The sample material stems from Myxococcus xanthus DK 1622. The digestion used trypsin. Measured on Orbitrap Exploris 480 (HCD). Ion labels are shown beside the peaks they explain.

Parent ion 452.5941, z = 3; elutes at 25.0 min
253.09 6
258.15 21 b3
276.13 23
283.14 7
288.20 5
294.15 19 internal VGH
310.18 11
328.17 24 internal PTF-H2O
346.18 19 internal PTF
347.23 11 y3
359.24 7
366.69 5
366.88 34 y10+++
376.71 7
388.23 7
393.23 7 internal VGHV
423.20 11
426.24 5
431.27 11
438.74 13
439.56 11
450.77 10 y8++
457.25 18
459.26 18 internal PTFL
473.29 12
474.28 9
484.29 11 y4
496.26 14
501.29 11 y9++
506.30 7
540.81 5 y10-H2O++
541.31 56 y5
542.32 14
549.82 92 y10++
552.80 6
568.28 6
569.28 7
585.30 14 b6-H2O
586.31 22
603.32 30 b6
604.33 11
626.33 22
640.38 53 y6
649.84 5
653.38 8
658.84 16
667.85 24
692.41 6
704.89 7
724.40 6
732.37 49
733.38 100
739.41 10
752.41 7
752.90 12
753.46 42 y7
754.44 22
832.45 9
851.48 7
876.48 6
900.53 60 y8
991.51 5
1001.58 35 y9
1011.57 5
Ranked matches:
1) TGVPTFLVGHVTK (very strong)
PTMs: none; Molecular formula: C63H102N16O17; Precursor mass error: -0.3 ppm; Backbone bonds with an ion: 8 of 12; Source protein: DNA repair protein RadA (radA, Q1DCW0); Protein positions: 205-217; Precursor neutral mass: 1354.760 Da; Order taken from the database: T1-V3, V11-K13